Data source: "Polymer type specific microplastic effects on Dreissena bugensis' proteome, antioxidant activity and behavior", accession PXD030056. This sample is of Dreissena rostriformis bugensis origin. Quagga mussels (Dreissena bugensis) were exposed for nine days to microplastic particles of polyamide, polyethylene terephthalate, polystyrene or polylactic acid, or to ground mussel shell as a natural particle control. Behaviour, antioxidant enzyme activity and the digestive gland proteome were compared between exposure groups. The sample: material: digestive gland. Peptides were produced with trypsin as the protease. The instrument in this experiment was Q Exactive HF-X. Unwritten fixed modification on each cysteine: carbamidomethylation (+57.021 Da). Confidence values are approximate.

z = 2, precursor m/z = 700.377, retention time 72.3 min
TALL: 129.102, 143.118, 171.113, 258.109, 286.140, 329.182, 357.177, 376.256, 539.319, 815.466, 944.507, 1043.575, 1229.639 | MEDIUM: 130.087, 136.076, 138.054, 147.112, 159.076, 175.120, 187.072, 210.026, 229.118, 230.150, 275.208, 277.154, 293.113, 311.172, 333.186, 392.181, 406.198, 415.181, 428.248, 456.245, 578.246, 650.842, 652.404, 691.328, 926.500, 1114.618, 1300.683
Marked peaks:
* 147.112 = y1
* 275.208 = y2
* 376.256 = y3
* 539.319 = y4
* 652.404 = y5
* 815.466 = y6
* 944.507 = y7
* 1043.575 = y8
* 1114.618 = y9
* 1229.639 = y10
* 1300.683 = y11
* 650.842 = y11++
* 171.113 = b2
* 286.140 = b3
* 357.177 = b4
* 456.245 = b5
* 129.102 = y1-H2O
* 130.087 = y1-NH3
* 926.500 = y7-H2O
* 143.118 = a2
* 329.182 = a4
* 428.248 = a5
* 159.076 = internal-AD-CO
* 187.072 = internal-AD
* 229.118 = internal-VE
* 230.150 = internal-TK
* 258.109 = internal-ADA
* 277.154 = internal-YL
* 293.113 = internal-EY
* 392.181 = internal-VEY
* 406.198 = internal-EYL
* 415.181 = internal-DAVE
* 136.076 = immonium Y
Rank 1: VADAVEYLYTKK
Est. probability: 99%
Other possibilities: nothing close
PTMs: none
Intensity explained: 93%
Observed mass: 1398.739 Da
Residues the ladder does not order: none